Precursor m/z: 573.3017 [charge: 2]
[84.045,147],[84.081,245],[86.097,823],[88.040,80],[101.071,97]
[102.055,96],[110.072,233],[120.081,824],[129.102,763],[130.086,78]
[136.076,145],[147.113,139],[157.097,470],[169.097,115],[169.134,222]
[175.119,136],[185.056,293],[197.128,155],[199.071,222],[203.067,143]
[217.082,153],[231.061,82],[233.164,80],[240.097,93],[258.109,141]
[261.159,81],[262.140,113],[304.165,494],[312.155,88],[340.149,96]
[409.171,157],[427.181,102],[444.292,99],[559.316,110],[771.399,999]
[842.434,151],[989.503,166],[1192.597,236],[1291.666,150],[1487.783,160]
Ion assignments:
- 86.10: L/I immonium
- 88.04: D immonium
- 120.08: F immonium
- 129.10: a1
- 157.10: b1
- 169.10: internal AP
- 175.12: y1
- 203.07: internal DD-CO
- 231.06: internal DD
- 304.17: b2
- 427.18: internal PDDV
- 444.29: y4
- 559.32: y5
- 771.40: y7
- 842.43: y8
- 989.50: y9
Putative IDs:
1. [Carbamyl]-IFAPDDVVAR | high
Molecular formula: C51H80N14O16; Monoisotopic mass: 1144.5877 Da; Mass error: +1.0 ppm; Backbone bonds with an ion: 6 of 9; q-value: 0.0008; From protein: 60S ribosomal protein L18a (NEMVEDRAFT_v1g163400, A7RW50); Protein's organism: Nematostella vectensis; Observed mass: 1144.589 Da; Order not fixed by the main ion series: P4-D5, V7-A9

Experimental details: Organism of origin: Nematostella vectensis. The protein sample was treated with trypsin for digestion. Instrument | Q Exactive. Fragment peaks have been charge-reduced to 1+ wherever their charge could be determined.